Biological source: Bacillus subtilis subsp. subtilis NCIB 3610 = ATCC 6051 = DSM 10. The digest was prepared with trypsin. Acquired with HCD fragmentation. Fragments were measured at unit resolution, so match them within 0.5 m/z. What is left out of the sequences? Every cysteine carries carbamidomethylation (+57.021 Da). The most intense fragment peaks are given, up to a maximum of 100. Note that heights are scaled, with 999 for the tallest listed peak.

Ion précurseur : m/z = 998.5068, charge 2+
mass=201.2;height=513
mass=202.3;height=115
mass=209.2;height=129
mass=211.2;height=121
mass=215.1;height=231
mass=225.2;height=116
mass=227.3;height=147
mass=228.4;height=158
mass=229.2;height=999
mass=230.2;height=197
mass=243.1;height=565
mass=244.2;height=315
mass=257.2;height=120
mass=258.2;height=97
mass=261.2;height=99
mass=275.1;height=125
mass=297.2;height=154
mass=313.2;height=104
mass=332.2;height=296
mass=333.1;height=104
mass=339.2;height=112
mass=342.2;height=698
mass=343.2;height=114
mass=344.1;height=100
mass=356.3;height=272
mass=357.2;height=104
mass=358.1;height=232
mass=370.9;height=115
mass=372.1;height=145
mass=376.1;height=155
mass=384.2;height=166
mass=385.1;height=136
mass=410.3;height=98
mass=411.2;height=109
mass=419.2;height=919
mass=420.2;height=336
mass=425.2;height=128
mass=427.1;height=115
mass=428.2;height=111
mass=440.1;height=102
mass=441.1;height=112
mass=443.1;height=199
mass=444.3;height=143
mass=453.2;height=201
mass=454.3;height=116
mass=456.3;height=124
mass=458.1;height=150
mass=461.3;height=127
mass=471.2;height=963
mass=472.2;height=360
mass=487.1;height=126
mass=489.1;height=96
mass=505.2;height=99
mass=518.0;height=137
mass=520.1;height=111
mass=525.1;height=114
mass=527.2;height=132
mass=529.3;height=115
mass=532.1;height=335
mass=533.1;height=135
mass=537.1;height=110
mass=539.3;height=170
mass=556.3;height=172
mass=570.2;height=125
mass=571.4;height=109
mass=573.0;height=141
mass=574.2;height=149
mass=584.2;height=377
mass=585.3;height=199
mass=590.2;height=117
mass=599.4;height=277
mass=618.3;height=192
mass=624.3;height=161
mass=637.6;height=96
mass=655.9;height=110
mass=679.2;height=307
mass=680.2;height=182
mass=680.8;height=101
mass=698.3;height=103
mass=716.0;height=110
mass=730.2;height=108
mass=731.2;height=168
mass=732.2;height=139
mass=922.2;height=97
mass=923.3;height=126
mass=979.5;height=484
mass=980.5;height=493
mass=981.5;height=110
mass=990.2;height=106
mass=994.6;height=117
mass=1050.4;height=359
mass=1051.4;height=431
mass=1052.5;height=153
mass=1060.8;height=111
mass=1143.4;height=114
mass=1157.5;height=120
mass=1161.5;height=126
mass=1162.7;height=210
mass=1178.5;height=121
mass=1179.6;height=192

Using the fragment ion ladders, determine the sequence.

The neutral mass calculated from the precursor m/z 998.5068 and charge 2+ is 1994.999 Da.

y ladder from the C-terminus, baseline water + proton = 19.018:
y2 275.1: +256.1 = possibly K/Q + K/Q
y3 332.2: +57.1 = G
y4 419.2: +87.0 = S
y5 532.1: +112.9 = L/I
y6 679.2: +147.1 = F
y(n) 979.5: +300.3 = a gap, perhaps H + Y, or N + W
y(n) 1050.4: +70.9 = A
y(n) 1178.5: +128.1 = K/Q
The gap from the last y ion to the whole peptide (MH+) is 817.5, which corresponds to a gap (residues unknown)

The b ladder begins at 1.007 (a proton) and is read from the N-terminus:
b2 229.2: +228.2 = a gap, perhaps D + L/I, or E + V, or M + P, or N + N
b3 342.2: +113.0 = L/I
b4 471.2: +129.0 = E
b5 584.2: +113.0 = L/I
b6 731.2: +147.0 = F

Across the two ladders, b 731.2 to the complement of y 1178.5: 87.3 = S

Partial sequence: <228.2>LELFS(K/Q)A<300.3>FLSG<256.1>. Leu and Ile weigh the same, so both are written L.

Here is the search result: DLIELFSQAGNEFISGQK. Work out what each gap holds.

DL weighs 228.111, for the gap of 228.2.
GNE weighs 300.107, for the gap of 300.3.
QK weighs 256.154, for the gap of 256.1.
The peptide's calculated mass is 1994.995 Da.

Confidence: 0.99
Assignments: 201.2 a2 | 211.2 b2-18 | 229.2 b2 | 275.1 y2 | 332.2 y3 | 342.2 b3 | 419.2 y4 | 420.2 y4 isotope | 453.2 b4-18 | 471.2 b4 | 472.2 b4 isotope | 532.1 y5 | 533.1 y5 isotope | 584.2 b5 | 679.2 y6 | 731.2 b6 | 979.5 y9 | 1050.4 y10 | 1161.5 y11-17 | 1178.5 y11